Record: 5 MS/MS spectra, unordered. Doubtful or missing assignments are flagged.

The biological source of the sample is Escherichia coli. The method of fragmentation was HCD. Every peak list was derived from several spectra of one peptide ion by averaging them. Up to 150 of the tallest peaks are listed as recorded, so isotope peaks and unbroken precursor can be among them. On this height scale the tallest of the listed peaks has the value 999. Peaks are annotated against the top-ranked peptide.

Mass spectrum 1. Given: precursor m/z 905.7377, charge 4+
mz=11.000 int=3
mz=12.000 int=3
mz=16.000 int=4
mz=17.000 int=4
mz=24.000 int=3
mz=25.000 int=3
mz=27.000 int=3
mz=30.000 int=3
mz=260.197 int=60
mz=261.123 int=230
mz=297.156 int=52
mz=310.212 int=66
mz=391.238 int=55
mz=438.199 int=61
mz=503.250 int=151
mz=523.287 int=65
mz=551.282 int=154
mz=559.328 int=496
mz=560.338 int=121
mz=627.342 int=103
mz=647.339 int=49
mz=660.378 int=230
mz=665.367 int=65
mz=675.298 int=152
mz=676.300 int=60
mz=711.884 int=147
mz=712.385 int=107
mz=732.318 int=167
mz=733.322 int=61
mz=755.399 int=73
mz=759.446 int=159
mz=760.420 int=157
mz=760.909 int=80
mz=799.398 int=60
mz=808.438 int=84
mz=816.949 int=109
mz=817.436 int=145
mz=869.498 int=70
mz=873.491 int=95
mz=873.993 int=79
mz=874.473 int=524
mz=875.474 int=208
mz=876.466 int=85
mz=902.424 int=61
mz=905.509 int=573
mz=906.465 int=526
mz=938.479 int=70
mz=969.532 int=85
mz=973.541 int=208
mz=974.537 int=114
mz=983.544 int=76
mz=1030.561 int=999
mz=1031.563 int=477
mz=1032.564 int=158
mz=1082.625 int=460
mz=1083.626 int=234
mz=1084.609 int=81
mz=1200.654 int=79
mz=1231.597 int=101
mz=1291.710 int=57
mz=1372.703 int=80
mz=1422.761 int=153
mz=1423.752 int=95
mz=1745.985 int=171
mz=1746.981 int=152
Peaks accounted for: y(2) 260.197 | y(3) 391.238 | y(5) 559.328 | y(6) 660.378 | y(7) 759.446 | y(8) 874.473 | y(9) 973.541 | y(10) 1030.561 | y(12) 1200.654 | y(14) 1372.703 | b(8) 869.498 | b(9) 983.544 | b(10) 1082.625 | b(13) 1422.761 | b(13)^2 711.884 | b(14)^2 760.420 | b(15)^2 816.949 | b(16) 1745.985 | b(16)^2 873.491 | y(16)-NH3^2 799.398 | b(3)-H2O 310.212 | b(12)-NH3 1291.710 | b(15)-NH3^2 808.438 | internal PY 261.123 | internal PENP 438.199 | internal PYIE 503.250 | internal PENPI 551.282 | internal PYIEGD 675.298 | y(5) M+1 560.338 | internal PYIEGD M+1 676.300 | b(13)^2 M+1 712.385 | b(16)^2 M+1 873.993 | y(8) M+1 875.474 | y(8) M+2 876.466 | y(9) M+1 974.537 | y(10) M+1 1031.563 | y(10) M+2 1032.564 | b(10) M+1 1083.626 | b(13) M+1 1423.752 | b(16) M+1 1746.981
Leading candidate: ITLQN(deam)GKLNVPENPIIPYIEGDGIGVDVTPAMLK
Conf.: highly likely, 85%
Other possibilities: ITLQNGKLN(deam)VPENPIIPYIEGDGIGVDVTPAMLK [less likely, 15%]
Localization is not certain.
Modifications: deamidation on N5
Elemental formula: C163H267N39O51S
Monoisotopic mass: 3618.9219 Da

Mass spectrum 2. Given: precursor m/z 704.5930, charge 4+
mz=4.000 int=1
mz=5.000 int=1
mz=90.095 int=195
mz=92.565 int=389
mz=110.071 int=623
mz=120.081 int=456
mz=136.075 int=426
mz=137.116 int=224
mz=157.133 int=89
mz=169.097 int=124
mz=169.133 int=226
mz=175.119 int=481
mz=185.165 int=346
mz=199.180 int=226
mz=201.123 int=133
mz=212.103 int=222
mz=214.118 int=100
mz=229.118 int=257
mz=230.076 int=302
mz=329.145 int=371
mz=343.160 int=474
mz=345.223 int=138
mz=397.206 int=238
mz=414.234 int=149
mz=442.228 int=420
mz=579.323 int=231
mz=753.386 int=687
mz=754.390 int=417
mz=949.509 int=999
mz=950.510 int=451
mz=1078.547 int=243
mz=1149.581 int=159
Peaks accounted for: y(1) 175.119 | y(3) 345.223 | y(5) 579.323 | y(7) 753.386 | y(9) 949.509 | y(10) 1078.547 | y(11) 1149.581 | b(2) 229.118 | b(3) 343.160 | b(4) 442.228 | a(2) 201.123 | a(4) 414.234 | internal PN 212.103 | internal NV 214.118 | internal DN 230.076 | internal DNV 329.145 | internal AEPV 397.206 | immonium H 110.071 | immonium F 120.081 | y(7) M+1 754.390 | y(9) M+1 950.510
Leading candidate: IDNVLVC(cam)PNSNCISHAEPVSSSFAVR
Conf.: highly likely, 90%
Modifications: carbamidomethylation on C7
Elemental formula: C119H191N35O40S2
Monoisotopic mass: 2814.3429 Da

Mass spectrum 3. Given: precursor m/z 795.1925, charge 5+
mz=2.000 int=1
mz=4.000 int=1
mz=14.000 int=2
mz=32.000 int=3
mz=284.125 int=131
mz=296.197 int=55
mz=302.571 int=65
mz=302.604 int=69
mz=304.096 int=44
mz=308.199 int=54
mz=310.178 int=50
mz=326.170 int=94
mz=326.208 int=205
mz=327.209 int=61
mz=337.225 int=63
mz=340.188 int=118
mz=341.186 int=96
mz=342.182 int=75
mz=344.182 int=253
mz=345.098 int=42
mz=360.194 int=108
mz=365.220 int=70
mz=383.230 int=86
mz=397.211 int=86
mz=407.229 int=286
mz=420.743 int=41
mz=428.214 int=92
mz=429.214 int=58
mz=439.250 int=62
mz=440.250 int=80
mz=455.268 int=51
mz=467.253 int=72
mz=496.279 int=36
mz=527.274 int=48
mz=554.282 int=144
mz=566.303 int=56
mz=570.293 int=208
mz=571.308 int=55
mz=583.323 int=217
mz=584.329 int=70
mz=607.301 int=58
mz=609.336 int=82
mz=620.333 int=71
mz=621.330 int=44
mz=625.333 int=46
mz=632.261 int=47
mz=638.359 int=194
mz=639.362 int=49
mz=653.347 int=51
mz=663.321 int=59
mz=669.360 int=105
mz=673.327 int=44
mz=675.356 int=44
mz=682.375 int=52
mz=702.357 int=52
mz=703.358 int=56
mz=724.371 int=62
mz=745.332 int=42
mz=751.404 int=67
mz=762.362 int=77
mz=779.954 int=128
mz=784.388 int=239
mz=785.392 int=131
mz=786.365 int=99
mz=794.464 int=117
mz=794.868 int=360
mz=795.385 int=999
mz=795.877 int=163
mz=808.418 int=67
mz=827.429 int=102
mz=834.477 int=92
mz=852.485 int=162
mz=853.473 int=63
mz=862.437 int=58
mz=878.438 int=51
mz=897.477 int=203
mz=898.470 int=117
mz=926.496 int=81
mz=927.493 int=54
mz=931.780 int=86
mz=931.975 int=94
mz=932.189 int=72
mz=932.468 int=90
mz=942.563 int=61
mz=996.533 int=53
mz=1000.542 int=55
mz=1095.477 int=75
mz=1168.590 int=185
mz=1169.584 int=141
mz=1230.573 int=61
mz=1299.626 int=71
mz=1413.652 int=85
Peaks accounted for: y(2) 310.178 | y(3) 407.229 | y(4) 570.293 | y(5) 669.360 | y(6) 784.388 | y(7) 897.477 | y(8) 996.533 | y(10) 1168.590 | y(11) 1299.626 | internal MGD 304.096 | internal PIE 340.188 | internal NLN 342.182 | internal VYP 360.194 | internal SNLN 429.214 | internal PIEV 439.250 | internal PIEVD 554.282 | internal PIEVDV 653.347 | y(6) M+1 785.392 | y(7) M+1 898.470 | y(10) M+1 1169.584
Leading candidate: IAPIFFN(deam)TMEDAGALPIEVDVSNLNMGDVIDVYPYK
Conf.: about even, 45%
Other possibilities: IAPIFFNTMEDAGALPIEVDVSN(deam)LNMGDVIDVYPYK [less likely, 35%]; IAPIFFNTMEDAGALPIEVDVSNLN(deam)MGDVIDVYPYK [less likely, 10%]
Localization is not certain.

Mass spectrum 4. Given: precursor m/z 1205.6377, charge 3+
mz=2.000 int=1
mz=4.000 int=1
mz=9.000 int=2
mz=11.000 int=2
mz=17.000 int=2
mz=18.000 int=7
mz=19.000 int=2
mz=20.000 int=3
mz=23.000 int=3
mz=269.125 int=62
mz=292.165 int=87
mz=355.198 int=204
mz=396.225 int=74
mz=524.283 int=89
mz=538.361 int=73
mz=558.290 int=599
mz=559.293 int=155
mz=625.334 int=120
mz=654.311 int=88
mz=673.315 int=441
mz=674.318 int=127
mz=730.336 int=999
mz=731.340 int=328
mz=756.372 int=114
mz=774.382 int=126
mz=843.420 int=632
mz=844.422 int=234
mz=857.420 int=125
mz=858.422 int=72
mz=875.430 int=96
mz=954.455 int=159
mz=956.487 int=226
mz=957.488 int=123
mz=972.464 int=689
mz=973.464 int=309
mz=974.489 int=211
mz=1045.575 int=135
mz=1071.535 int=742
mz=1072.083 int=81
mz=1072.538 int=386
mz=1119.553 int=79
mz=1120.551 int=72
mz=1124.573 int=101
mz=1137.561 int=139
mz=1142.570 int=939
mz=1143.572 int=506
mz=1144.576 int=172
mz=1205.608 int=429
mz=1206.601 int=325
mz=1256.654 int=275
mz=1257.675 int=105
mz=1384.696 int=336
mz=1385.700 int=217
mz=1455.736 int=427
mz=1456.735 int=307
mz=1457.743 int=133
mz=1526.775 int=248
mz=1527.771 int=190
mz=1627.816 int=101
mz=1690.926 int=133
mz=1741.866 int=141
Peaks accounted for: y(5) 558.290 | y(6) 673.315 | y(7) 730.336 | y(8) 843.420 | y(9) 972.464 | y(10) 1071.535 | y(11) 1142.570 | y(13) 1384.696 | y(14) 1455.736 | y(15) 1526.775 | y(16) 1627.816 | y(17) 1741.866 | b(8) 774.382 | b(9) 875.430 | b(11) 1137.561 | y(3)-H2O 355.198 | y(9)-H2O 954.455 | b(5)-H2O 396.225 | b(6)-H2O 524.283 | b(7)-H2O 625.334 | b(8)-H2O 756.372 | b(9)-H2O 857.420 | b(10)-H2O 956.487 | b(11)-H2O 1119.553 | b(21)-NH3^2 1072.083 | internal YK 292.165 | internal PITLL 538.361 | y(5) M+1 559.293 | y(6) M+1 674.318 | y(7) M+1 731.340 | y(8) M+1 844.422 | b(9)-H2O M+1 858.422 | b(10)-H2O M+1 957.488 | y(9) M+1 973.464 | y(10) M+1 1072.538 | b(11)-H2O M+1 1120.551 | y(11) M+1 1143.572 | y(11) M+2 1144.576 | y(13) M+1 1385.700 | y(14) M+1 1456.735 | y(14) M+2 1457.743 | y(15) M+1 1527.771
Leading candidate: IAAGTQTMTVYKPITLLANTAAEIAVELGN(deam)GQEPK
Conf.: highly likely, 90%
Modifications: deamidation on N30
Elemental formula: C159H264N40O53S
Monoisotopic mass: 3613.8913 Da

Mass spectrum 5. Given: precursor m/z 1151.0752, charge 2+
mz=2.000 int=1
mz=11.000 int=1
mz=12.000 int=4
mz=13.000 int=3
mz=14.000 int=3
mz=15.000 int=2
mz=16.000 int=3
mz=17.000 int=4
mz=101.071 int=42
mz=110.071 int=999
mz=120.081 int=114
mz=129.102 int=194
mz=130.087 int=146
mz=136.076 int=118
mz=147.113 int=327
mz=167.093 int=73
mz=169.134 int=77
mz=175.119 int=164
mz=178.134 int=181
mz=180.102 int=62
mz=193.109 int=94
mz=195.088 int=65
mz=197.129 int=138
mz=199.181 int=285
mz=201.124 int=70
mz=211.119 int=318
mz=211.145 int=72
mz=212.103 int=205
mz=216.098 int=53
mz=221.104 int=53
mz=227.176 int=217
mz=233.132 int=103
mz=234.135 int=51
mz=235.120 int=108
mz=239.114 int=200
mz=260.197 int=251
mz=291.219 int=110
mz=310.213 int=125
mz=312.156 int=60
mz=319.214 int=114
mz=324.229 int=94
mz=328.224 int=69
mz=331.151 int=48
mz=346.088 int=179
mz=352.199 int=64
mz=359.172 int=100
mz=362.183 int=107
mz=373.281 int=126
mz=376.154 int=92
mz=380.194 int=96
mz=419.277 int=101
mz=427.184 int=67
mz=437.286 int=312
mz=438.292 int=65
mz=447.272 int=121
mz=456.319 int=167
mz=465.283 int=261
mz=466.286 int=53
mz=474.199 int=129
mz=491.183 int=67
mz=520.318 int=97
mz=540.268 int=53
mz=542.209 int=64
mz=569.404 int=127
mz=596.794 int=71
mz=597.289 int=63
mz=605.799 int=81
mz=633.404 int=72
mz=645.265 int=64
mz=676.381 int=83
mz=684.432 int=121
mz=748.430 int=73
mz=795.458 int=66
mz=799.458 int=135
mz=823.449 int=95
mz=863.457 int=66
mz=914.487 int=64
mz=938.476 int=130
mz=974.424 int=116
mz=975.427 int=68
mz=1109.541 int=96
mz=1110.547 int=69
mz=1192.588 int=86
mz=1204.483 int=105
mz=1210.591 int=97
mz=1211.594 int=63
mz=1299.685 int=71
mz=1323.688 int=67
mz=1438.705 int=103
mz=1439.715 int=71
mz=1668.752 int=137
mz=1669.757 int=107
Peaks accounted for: y(1) 147.113 | y(2) 260.197 | y(3) 373.281 | y(4) 520.318 | y(5) 633.404 | y(6) 748.430 | y(7) 863.457 | b(2) 227.176 | b(3) 328.224 | b(4) 465.283 | b(6) 676.381 | b(7) 823.449 | b(8) 938.476 | b(10) 1109.541 | b(11) 1210.591 | b(11)^2 605.799 | b(12) 1323.688 | b(13) 1438.705 | b(15) 1668.752 | y(1)-H2O 129.102 | y(1)-NH3 130.087 | y(4)-CH4SO 456.319 | y(5)-CH4SO 569.404 | y(6)-CH4SO 684.432 | y(7)-CH4SO 799.458 | y(8)-CH4SO 914.487 | y(12)-CH4SO 1299.685 | b(3)-H2O 310.213 | b(4)-H2O 447.272 | a(2) 199.181 | a(4) 437.286 | a(7) 795.458 | internal TH-CO 211.119 | internal PN 212.103 | internal NT 216.098 | internal TH-H2O 221.104 | internal HP 235.120 | internal TH 239.114 | internal DN(deam)D 346.088 | internal ITH 352.199 | internal PNF 359.172 | internal DIM(ox) 376.154 | internal PNFN(deam) 474.199 | internal N(deam)DIM(ox) 491.183 | internal PNFN(deam)GN 645.265 | immonium H 110.071 | immonium F 120.081 | a(4) M+1 438.292 | b(4) M+1 466.286 | b(10) M+1 1110.547 | b(11) M+1 1211.594 | b(13) M+1 1439.715 | b(15) M+1 1669.757
Leading candidate: IITHPNFN(deam)GNTLDN(deam)DIM(ox)LIK
Conf.: highly likely, 95%
Modifications: deamidation on N8, deamidation on N14 and oxidation on M17
Elemental formula: C101H161N25O34S
Monoisotopic mass: 2300.1358 Da